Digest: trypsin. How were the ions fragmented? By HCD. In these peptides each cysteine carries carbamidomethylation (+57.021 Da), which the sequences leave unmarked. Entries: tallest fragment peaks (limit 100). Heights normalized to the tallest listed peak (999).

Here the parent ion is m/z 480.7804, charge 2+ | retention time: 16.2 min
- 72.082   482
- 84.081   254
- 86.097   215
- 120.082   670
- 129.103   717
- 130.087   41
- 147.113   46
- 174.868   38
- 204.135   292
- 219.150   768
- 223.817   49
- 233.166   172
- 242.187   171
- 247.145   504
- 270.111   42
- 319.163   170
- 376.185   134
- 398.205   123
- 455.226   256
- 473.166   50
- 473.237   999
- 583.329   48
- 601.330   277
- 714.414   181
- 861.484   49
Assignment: VFIKPGS[Formyl]GK (prob. 90%)
Modified residues: formylation on S7
Calculated monoisotopic mass: 959.5440 Da
Bonds covered: 8 of 8
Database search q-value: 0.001
Order not fixed by the main ion series: none
Marked peaks: 473.237 is y5, 219.150 is a2, 129.103 is y1-18, 120.082 is imm(F), 247.145 is b2, 72.082 is imm(V), 204.135 is y2, 601.330 is y6, 455.226 is y5-18, 84.081 is imm(K-17), 86.097 is imm(L/I), 714.414 is y7, 242.187 is int IK, 319.163 is y3, 376.185 is y4, 398.205 is int KPGS[Formyl], 861.484 is y8, 147.113 is y1, 270.111 is int PGS[Formyl], 130.087 is y1-17